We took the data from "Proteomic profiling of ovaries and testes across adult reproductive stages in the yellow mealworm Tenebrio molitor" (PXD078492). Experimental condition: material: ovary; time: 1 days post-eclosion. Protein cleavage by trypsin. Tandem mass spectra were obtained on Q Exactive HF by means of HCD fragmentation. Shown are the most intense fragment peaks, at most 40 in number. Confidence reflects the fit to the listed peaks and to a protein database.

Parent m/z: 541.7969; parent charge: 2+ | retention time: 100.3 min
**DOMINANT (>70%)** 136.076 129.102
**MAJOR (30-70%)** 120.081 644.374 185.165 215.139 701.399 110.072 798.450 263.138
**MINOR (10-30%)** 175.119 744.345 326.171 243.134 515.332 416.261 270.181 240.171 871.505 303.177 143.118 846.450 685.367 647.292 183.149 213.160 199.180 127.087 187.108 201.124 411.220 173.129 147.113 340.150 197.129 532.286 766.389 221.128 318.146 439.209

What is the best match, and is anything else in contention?
[Gln->pyro-Glu]-QIDVEVIGAR
Confidence: secure, 99%

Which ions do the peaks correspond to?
{"y1": 175.119, "y3": 303.177, "y4": 416.261, "y5": 515.332, "y6": 644.374, "b3": 340.150, "a2": 197.129}

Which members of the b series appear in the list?
b3.

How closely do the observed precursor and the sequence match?
The calculated value is m/z 541.7957, and the resulting error is +2.3 ppm.